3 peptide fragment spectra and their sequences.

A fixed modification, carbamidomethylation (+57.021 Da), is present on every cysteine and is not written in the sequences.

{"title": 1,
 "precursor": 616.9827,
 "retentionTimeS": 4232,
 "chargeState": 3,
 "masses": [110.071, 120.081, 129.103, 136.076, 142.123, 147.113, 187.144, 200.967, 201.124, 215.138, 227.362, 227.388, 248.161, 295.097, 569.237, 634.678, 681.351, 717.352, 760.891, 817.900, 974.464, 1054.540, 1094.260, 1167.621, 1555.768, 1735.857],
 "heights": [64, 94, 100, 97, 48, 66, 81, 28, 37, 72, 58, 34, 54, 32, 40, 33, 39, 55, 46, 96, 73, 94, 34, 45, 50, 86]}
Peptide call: ITDSAGHILYSKEDATK (probable, 90%)
PTMs: none
Bond coverage: 7 of 16
Peaks accounted for:
- y(1)-H2O, 129.10
- Imm-Y, 136.08
- y(15)(2+), 817.90
- y(9), 1054.54
- y(16), 1735.86
- a(2), 187.14
- b(2), 215.14
- y(1), 147.11
- Imm-H, 110.07
- y(2), 248.16
- y(10), 1167.62
- y(12)(2+), 681.35

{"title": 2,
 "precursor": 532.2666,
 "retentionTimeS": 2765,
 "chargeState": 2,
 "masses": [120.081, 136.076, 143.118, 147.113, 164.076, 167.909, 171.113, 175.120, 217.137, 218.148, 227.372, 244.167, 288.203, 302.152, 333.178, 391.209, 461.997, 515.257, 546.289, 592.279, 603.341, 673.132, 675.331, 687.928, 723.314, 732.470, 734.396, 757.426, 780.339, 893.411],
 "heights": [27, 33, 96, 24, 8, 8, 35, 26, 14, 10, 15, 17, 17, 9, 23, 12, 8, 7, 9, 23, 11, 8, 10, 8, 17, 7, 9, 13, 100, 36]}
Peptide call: GLLGMCVGEK (secure, 99%)
PTMs: only the fixed ones
Bond coverage: 6 of 9
Peaks accounted for:
- y(7), 780.34
- a(2), 143.12
- y(8), 893.41
- b(2), 171.11
- y(1), 147.11
- y(3), 333.18
- y(5), 592.28
- y(6), 723.31
- int. LGM, 302.15

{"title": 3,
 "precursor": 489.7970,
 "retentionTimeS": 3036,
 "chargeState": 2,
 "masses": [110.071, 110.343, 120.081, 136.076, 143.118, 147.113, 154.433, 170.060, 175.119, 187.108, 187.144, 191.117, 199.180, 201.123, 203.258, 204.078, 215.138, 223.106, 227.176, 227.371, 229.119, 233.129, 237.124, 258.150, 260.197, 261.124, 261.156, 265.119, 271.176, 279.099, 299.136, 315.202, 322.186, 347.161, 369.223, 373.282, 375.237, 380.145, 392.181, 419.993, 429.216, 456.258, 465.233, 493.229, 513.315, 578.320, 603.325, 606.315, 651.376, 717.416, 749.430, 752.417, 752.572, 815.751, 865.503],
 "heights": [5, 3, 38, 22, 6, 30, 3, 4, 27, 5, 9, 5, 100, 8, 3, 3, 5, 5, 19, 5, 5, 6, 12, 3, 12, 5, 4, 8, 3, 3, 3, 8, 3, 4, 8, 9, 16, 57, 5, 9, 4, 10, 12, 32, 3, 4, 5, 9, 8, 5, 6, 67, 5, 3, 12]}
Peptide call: IITYDLIK (probable, 85%)
PTMs: none
Bond coverage: 6 of 7
Peaks accounted for:
- a(2), 199.18
- y(6), 752.42
- int. TYD, 380.15
- int. ITYD, 493.23
- y(1), 147.11
- Imm-Y, 136.08
- b(2), 227.18
- y(2), 260.20
- int. TY-CO, 237.12
- y(7), 865.50
- y(3), 373.28
- b(5), 606.32
- int. IT-CO, 187.14
- int. TY, 265.12
- y(5), 651.38
- int. DL-CO, 201.12
- int. IT, 215.14
- int. DL, 229.12
- int. YDL, 392.18
- a(5), 578.32
- int. YD, 279.10

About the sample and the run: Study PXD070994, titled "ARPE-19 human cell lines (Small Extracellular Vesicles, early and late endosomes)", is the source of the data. Sample from Homo sapiens. Sample details: strain: ARPE-19; material: late endosomes; genotype: wild type. Cleavage enzyme: trypsin. The data come from Q Exactive HF.